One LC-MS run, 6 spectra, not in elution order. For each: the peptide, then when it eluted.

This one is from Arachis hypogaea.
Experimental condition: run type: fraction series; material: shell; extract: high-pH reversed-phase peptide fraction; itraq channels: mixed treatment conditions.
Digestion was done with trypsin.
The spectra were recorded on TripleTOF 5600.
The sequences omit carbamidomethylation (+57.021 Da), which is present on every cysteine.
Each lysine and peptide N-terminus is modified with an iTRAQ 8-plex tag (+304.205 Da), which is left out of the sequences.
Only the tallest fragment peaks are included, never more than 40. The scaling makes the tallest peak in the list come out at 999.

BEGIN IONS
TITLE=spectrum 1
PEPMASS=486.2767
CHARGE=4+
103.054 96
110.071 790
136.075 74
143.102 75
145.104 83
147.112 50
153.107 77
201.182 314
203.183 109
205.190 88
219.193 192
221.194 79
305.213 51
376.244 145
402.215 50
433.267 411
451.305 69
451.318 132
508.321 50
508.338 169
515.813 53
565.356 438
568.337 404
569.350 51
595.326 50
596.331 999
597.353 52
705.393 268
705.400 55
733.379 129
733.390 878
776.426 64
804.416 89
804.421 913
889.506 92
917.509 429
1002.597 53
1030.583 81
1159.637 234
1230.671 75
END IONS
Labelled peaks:
- y1, 451.32
- y2, 508.34
- y3, 565.36
- b1, 376.24
- b2, 433.27
- b3, 596.33
- b4, 733.39
- b5, 804.42
- b6, 917.51
- b7, 1030.58
- b8, 1159.64
- b9, 1230.67
- a3, 568.34
- a4, 705.39
- a5, 776.43
- a6, 889.51
- a7, 1002.60
- imm(H), 110.07
- imm(Y), 136.08
- whole tag, 305.21
- a3 isotope, 569.35
Candidate peptides:
- AGYHALIEAFGGK: very high
Retention time: 32.2 min

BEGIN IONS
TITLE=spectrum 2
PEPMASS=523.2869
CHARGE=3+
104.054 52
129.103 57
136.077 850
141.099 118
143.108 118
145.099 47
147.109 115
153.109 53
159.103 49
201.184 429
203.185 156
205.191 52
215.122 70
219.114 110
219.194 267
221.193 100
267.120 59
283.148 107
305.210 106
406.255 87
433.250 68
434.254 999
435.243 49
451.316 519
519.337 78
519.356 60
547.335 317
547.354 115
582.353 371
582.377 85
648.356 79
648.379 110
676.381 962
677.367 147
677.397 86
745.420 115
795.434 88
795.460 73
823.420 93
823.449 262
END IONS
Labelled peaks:
- y1, 451.32
- y2, 582.35
- y3, 745.42
- b1, 434.25
- b2, 547.34
- b3, 676.38
- b4, 823.45
- a1, 406.26
- a2, 519.34
- a3, 648.38
- a4, 795.46
- imm(M), 104.05
- imm(Y), 136.08
- whole tag, 305.21
Candidate peptides:
- ELEFYMK: very high
Retention time: 27.8 min

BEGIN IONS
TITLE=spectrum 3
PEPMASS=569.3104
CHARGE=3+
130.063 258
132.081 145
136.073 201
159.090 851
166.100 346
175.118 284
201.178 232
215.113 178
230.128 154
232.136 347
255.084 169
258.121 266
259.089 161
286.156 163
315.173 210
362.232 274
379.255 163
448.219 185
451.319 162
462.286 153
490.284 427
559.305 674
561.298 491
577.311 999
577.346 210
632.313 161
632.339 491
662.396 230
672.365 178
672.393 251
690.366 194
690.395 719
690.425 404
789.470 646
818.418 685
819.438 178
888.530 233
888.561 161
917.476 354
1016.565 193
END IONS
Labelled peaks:
- y1, 175.12
- y2, 232.14
- y4, 448.22
- y5, 561.30
- y6, 632.34
- y7, 818.42
- y8, 917.48
- y9, 1016.57
- b1, 362.23
- b2, 490.28
- b3, 577.31
- b4, 690.40
- b5, 789.47
- b6, 888.56
- y2-NH3, 215.11
- b3-H2O, 559.31
- b4-H2O, 672.39
- a2, 462.29
- internal WA-CO, 230.13
- internal WA, 258.12
- internal VW, 286.16
- imm(W), 159.09
Candidate peptides:
- GQSLVVWAISEGR: very high
Retention time: 43.3 min

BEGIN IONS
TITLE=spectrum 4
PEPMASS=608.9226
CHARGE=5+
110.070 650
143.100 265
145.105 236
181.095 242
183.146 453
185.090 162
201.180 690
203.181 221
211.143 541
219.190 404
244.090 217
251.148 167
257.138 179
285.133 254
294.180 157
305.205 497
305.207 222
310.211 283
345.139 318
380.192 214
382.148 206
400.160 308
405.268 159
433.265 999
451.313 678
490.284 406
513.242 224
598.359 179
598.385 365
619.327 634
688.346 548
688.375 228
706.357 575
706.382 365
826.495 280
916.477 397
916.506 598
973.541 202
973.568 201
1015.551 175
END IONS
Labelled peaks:
- y1, 451.31
- y2, 598.39
- y4, 826.50
- y5, 973.57
- b1, 433.27
- b2, 490.28
- b3, 619.33
- b4, 706.36
- b6, 916.51
- b7, 1015.55
- b4-H2O, 688.35
- a1, 405.27
- internal PL-CO, 183.15
- internal SP, 185.09
- internal PL, 211.14
- internal QD, 244.09
- internal LH, 251.15
- internal HF-CO, 257.14
- internal HF, 285.13
- internal PLV, 310.21
- internal TQD, 345.14
- internal HFD, 400.16
- internal LHFD, 513.24
- imm(H), 110.07
- whole tag, 305.21
Candidate peptides:
- QGESPLVLTQDFPTLHFDIFK: very high
Retention time: 55.1 min

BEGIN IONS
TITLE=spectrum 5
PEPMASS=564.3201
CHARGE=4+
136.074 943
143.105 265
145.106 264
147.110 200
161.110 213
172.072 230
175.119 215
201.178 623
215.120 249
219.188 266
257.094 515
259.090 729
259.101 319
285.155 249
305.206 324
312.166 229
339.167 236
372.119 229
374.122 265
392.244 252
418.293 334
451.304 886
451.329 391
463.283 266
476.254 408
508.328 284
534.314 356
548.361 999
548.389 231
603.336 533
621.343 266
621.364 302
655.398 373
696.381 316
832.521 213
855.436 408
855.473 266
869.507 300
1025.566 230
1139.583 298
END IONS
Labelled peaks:
- y1, 451.33
- y2, 548.36
- y5, 832.52
- b1, 392.24
- b2, 463.28
- b3, 534.31
- b4, 621.34
- b6, 855.44
- b8, 1025.57
- b9, 1139.58
- b4-H2O, 603.34
- internal LGN, 285.16
- imm(Y), 136.07
- whole tag, 305.21
Candidate peptides:
- SAASYALGNIAVGNLPK: very high
Retention time: 34.1 min

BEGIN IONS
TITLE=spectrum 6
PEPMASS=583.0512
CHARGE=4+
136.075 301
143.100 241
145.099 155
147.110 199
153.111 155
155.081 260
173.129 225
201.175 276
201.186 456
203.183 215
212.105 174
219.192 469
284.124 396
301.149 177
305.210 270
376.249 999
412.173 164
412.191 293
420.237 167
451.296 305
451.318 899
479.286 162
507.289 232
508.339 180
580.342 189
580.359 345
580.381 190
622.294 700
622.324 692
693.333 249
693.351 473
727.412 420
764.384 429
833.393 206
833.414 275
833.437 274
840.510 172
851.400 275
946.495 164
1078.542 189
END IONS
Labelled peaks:
- y1, 451.32
- y2, 580.36
- y3, 727.41
- y4, 840.51
- b1, 376.25
- b2, 507.29
- b3, 622.32
- b4, 693.35
- b5, 764.38
- b6, 851.40
- b8, 1078.54
- b6-H2O, 833.41
- b7-H2O, 946.50
- a2, 479.29
- internal PG, 155.08
- internal NP, 212.11
- internal PGE, 284.12
- whole tag, 305.21
Candidate peptides:
- AMDAASINPGEQIFEK: very high
Retention time: 31.2 min